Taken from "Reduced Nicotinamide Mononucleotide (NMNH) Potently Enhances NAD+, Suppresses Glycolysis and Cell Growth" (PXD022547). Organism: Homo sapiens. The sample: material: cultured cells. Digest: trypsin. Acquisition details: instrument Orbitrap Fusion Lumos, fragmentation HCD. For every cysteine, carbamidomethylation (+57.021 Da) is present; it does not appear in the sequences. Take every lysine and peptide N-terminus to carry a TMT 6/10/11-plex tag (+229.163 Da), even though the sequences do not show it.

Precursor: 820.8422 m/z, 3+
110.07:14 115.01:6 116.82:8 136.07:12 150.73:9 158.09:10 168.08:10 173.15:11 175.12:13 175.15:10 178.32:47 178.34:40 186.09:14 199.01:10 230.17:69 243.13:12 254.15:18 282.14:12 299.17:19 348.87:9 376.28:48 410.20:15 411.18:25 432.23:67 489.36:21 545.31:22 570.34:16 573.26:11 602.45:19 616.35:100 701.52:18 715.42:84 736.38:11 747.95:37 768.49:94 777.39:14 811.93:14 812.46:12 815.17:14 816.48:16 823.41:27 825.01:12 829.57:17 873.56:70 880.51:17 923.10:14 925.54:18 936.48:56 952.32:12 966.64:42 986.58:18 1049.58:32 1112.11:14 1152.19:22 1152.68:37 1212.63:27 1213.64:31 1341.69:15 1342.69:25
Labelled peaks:
| m/z | ion |
|---|---|
| 376.28 | y1 +K |
| 489.36 | y2 +I |
| 602.45 | y3 +L |
| 701.52 | y4 +V |
| 829.57 | y5 +Q |
| 966.64 | y6 +H |
| 768.49 | y9(2+) +PKD |
| 825.01 | y10(2+) +I |
| 873.56 | y11(2+) +P |
| 923.10 | y12(2+) +V |
| 432.23 | b2 +SD |
| 545.31 | b3 +I |
| 616.35 | b4 +A |
| 715.42 | b5 +V |
| 812.46 | b6 +P |
| 925.54 | b7 +I |
| 747.95 | b10(2+) +PKD |
| 816.48 | b11(2+) +H |
| 880.51 | b12(2+) +Q |
| 986.58 | b14(2+) +VL |
| 815.17 | parent-NH3(3+) |
| 570.34 | int(PKD) |
| 110.07 | immonium H |
| 230.17 | tag ion |
Possible peptides:
1. SDIAVPIPKDHQVLIK	99%
Modifications: only the fixed ones | Elemental formula: C105[13C]12H197N24[15N]3O29 | Bond coverage: 12 of 15 | Source protein: Quinone oxidoreductase (CRYZ, Q08257) | Neutral mass: 2459.505 Da | Residues the ladder does not order: S1-D2, P8-D10